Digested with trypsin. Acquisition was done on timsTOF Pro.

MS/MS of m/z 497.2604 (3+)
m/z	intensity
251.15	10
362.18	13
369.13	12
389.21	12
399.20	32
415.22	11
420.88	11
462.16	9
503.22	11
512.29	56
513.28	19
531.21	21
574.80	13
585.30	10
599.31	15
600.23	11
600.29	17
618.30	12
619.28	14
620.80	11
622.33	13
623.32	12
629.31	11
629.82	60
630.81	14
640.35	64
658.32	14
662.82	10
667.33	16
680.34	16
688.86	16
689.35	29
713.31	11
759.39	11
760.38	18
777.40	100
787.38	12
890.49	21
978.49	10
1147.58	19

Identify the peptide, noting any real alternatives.
LTQEQLHQLHSR
Chance of being right: 0.99
Also possible: none

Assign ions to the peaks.
internal LH = 251.15 | y6(2+) = 389.21 | y3 = 399.20 | y4 = 512.29 | b5 = 600.29 | y5-H2O = 622.33 | y5-NH3 = 623.32 | y10-H2O(2+) = 629.31 | y10-NH3(2+) = 629.82 | y5 = 640.35 | b11(2+) = 658.32 | y11-NH3(2+) = 680.34 | y11(2+) = 688.86 | y6-H2O = 759.39 | y6-NH3 = 760.38 | y6 = 777.40 | y7 = 890.49 | b8 = 978.49 | y9 = 1147.58

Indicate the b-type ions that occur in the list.
b5, b8 and b11.

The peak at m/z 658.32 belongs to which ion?
The ion observed at m/z 658.32 is b11(2+). It represents the first 11 residues (LTQEQLHQLHS), charge 2+.

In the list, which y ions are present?
y3, y4, y5, y6, y7, y9 and y11.